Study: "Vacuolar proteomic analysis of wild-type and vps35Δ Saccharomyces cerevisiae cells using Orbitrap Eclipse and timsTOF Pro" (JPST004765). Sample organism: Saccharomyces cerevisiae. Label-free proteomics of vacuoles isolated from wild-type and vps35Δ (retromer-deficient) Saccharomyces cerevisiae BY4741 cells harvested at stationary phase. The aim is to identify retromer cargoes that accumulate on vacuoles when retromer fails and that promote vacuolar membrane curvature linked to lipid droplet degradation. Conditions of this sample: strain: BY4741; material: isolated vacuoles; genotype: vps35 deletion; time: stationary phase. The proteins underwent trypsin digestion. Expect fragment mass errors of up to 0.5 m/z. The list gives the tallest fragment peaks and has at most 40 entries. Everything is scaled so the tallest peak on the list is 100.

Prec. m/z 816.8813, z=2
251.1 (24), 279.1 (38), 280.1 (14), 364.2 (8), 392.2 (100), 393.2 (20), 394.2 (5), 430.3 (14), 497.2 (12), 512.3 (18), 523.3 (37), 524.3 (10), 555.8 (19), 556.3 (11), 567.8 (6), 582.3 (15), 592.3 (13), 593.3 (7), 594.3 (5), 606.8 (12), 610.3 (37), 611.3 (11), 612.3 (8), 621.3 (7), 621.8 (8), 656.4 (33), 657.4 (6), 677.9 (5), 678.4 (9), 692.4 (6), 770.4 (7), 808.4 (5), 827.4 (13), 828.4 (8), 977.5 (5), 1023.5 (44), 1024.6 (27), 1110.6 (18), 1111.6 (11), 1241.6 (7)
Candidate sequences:
  DYIMSPVGNPEGPEK: confident
Elemental formula: C71H109N17O25S
Theoretical neutral mass: 1631.7501 Da
Mass error: -1.3 ppm
Share of listed intensity explained: 84%
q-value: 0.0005
Species: Saccharomyces cerevisiae
Stretches of unproven order: D1-Y2, P6-V7, P10-E11, G12-K15
Peaks accounted for: a2 251.1 | b2 279.1 | a3 364.2 | b3 392.2 | b3 isotope 393.2 | y4 430.3 | y10++ 512.3 | b4 523.3 | b4 isotope 524.3 | y11++ 555.8 | a5 582.3 | b5-H2O 592.3 | b5 610.3 | b5 isotope 611.3 | y12++ 621.3 | y6 656.4 | y6 isotope 657.4 | y13++ 677.9 | y7 770.4 | y8 827.4 | y8 isotope 828.4 | b9 977.5 | y10 1023.5 | y10 isotope 1024.6 | y11 1110.6 | y11 isotope 1111.6 | y12 1241.6